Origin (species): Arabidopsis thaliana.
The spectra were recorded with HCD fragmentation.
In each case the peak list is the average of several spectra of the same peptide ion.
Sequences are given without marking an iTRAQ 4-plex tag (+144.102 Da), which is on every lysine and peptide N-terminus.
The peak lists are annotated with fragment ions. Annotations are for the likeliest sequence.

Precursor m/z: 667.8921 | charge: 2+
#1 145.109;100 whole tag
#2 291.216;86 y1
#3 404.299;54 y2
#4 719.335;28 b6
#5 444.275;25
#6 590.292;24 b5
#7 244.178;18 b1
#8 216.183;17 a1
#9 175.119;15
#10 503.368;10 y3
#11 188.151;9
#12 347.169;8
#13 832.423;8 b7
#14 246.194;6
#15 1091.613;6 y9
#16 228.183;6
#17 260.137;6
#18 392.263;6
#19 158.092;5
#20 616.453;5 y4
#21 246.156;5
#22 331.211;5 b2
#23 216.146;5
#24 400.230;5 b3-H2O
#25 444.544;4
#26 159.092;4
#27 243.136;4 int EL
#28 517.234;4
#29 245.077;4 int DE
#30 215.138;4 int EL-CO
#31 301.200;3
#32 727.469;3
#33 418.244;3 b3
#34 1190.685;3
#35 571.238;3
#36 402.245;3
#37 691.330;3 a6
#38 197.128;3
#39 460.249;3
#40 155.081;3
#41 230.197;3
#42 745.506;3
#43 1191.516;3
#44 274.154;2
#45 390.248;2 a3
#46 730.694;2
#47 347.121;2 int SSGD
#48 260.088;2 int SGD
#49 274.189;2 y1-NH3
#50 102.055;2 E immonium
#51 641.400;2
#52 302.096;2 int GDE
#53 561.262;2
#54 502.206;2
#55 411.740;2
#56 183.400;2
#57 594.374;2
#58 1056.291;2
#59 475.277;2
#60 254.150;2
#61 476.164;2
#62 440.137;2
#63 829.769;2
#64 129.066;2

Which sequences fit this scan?
VSSGDELVLK (99%)

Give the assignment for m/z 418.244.
The peak at m/z 418.244 is b3: the first 3 residues (VSS), charge 1+.

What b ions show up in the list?
b1, b2, b3, b5, b6 and b7.

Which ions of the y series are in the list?
y1, y2, y3, y4 and y9.